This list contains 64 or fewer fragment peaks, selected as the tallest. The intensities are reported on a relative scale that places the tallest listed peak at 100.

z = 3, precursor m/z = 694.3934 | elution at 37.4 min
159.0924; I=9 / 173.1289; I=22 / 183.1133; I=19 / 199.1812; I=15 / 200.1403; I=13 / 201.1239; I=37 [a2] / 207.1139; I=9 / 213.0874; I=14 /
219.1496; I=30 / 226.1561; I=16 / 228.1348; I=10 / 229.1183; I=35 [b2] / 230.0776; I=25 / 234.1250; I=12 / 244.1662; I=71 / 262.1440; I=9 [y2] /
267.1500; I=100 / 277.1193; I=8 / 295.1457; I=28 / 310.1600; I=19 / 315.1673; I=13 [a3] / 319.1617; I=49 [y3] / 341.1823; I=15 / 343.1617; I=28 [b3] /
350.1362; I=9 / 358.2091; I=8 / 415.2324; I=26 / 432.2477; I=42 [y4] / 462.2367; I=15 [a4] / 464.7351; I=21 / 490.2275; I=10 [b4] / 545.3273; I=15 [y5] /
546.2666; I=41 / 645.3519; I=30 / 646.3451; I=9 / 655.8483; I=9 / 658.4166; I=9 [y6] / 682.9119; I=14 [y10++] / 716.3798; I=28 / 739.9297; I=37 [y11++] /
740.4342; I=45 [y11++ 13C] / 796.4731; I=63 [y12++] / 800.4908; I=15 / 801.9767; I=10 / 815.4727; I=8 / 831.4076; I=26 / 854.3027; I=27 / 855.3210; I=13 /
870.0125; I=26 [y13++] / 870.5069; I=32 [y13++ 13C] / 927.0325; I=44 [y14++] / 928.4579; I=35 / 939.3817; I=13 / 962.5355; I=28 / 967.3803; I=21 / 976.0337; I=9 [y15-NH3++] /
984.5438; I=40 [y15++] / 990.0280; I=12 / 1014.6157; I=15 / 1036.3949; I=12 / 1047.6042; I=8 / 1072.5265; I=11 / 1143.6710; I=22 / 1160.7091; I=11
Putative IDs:
1. LDNFINRPVK(bio)LIIGDK, 80%

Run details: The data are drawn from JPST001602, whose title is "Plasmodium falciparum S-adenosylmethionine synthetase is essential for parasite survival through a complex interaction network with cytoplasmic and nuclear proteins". Recorded for this sample: organism: Plasmodium falciparum; strain: NF54; extract: streptavidin pull-down of biotinylated proteins; method: nanoLC-MS/MS Orbitrap Exploris 480 DDA positive mode. Peptides were produced with trypsin as the protease. These are HCD spectra.